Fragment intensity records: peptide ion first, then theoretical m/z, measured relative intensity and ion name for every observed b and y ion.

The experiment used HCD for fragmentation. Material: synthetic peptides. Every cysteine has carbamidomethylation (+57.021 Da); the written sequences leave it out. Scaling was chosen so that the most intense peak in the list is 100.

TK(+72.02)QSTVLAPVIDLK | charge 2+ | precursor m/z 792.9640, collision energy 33
147.113 11 y1
260.197 19 y2
302.171 89 b2
375.224 19 y3
430.230 34 b3
488.308 20 y4
517.262 6 b4
587.376 2 y5
618.309 2 b5
684.429 100 y6
717.378 2 b6
755.466 48 y7
868.550 55 y8
901.499 1 b8
967.619 27 y9
1068.666 25 y10
1155.698 44 y11
1283.757 31 y12

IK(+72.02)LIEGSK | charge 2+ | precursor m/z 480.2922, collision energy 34
147.113 27 y1
234.145 11 y2
291.166 31 y3
314.207 40 b2
420.209 36 y4
423.750 7 y7^2
427.292 17 b3
533.293 39 y5
646.377 100 y6
846.493 56 y7

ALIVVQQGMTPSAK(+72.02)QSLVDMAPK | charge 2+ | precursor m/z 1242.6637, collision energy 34
147.113 12 y1
185.128 54 b2
244.166 56 y2
298.213 100 b3
315.203 8 y3
397.281 68 b4
446.243 14 y4
496.349 20 b5
561.270 21 y5
660.339 11 y6
860.455 17 y8
1188.629 13 y10
1443.751 48 y13
1544.799 20 y14

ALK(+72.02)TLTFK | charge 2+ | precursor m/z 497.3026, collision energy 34
147.113 23 y1
185.128 21 b2
294.181 27 y2
385.245 15 b3
395.229 36 y3
405.242 11 y6^2
461.784 12 y7^2
486.292 3 b4
508.313 20 y4
609.361 72 y5
809.477 100 y6
922.561 8 y7

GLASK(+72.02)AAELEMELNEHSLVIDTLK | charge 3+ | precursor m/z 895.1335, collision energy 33
147.113 32 y1
171.113 100 b2
242.150 53 b3
260.197 25 y2
295.181 2 y5^2
329.182 22 b4
361.245 47 y3
476.271 55 y4
513.303 8 y9^2
529.298 10 b5
589.356 48 y5
600.335 8 b6
634.846 5 y11^2
671.372 3 b7
688.424 25 y6
691.388 13 y12^2
755.909 12 y13^2
800.415 3 b8
801.508 17 y7
821.429 28 y14^2
885.951 19 y15^2
888.540 45 y8
942.493 33 y16^2
1007.014 23 y17^2
1025.599 43 y9
1042.533 50 y18^2
1042.542 50 b10
1078.051 47 y19^2
1104.564 5 b20^2
1154.642 22 y10
1178.109 9 y20^2
1221.625 8 y21^2
1257.144 3 y22^2
1268.684 53 y11
1381.769 39 y12
1510.811 29 y13
1641.852 21 y14
1770.894 13 y15
1795.853 4 b16
1883.978 6 y16

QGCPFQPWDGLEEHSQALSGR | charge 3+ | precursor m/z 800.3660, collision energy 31
175.119 11 y1
186.087 16 b2
232.140 5 y2
319.172 16 y3
346.118 34 b3
428.225 5 y8^2
432.257 6 y4
492.746 1 y9^2
503.294 6 y5
590.239 7 b5
613.810 1 y11^2
631.352 5 y6
642.321 15 y12^2
699.834 3 y13^2
718.298 5 b6
718.384 28 y7
815.350 3 b7
841.400 100 y15^2
855.443 13 y8
905.429 4 y16^2
978.964 5 y17^2
984.486 12 y9
1027.490 21 y18^2
1084.479 1 b19^2
1107.505 2 y19^2
1113.528 9 y10
1136.016 2 y20^2
1226.612 3 y11
1283.634 15 y12
1398.661 5 y13
1681.793 6 y15

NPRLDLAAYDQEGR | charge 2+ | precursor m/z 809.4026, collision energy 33
175.119 10 y1
212.103 7 b2
232.140 18 y2
361.183 5 y3
489.242 43 y4
596.315 14 b5
604.269 21 y5
709.399 4 b6
767.332 45 y6
780.436 2 b7
838.369 82 y7
909.406 95 y8
1022.490 49 y9
1137.517 100 y10
1250.601 70 y11

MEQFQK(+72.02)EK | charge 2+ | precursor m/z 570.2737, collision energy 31
147.113 46 y1
261.090 94 b2
276.155 40 y2
302.669 1 y4^2
376.203 8 y5^2
389.149 43 b3
476.271 88 y3
504.753 1 y7^2
536.217 7 b4
604.330 65 y4
664.276 1 b5
751.398 100 y5
864.392 1 b6
879.457 70 y6
1008.500 45 y7